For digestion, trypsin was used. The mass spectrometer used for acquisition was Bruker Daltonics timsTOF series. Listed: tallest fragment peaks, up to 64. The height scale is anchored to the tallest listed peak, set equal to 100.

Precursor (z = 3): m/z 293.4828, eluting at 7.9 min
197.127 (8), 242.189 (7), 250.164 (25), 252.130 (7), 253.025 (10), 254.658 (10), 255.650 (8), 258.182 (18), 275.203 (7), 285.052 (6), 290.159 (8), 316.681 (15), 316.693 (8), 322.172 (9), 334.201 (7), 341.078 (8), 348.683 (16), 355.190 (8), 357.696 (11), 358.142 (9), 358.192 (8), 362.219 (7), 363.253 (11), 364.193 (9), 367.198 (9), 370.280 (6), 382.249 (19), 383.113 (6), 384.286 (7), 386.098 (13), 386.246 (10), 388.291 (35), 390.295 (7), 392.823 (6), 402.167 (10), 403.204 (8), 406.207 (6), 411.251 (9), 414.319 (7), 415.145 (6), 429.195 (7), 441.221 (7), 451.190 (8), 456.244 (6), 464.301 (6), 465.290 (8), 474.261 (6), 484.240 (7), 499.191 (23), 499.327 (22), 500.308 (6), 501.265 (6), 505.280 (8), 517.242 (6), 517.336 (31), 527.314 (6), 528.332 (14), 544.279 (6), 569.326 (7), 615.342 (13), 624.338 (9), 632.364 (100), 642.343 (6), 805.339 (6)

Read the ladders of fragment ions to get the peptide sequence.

A neutral mass of 877.427 Da follows from the precursor at m/z 293.4828 with charge 3+.

Reading the y ions from the C-terminus, with water plus a proton (19.018) as the start:
y2 275.203: +256.185 = tentatively K + K
y3 388.291: +113.088 = L/I
y4 517.336: +129.045 = E
y5 632.364: +115.028 = D
From: last y ion; to: whole peptide (MH+); difference: 246.07 = possibly D + M

From these steps alone: {246.07}DEL{256.185}. L = Leu or Ile.

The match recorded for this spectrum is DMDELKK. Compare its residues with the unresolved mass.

Gap 246.07 -> DM (246.067)
Gap 256.185 -> KK (256.190)
The peptide's calculated mass is 877.422 Da.

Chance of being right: 0.95
Fragment matches: 250.164 is y4-H2O++; 258.182 is y2-NH3; 275.203 is y2; 316.681 is y5++; 370.280 is y3-H2O; 388.291 is y3; 499.327 is y4-H2O; 500.308 is y4-NH3; 517.336 is y4; 615.342 is y5-NH3; 632.364 is y5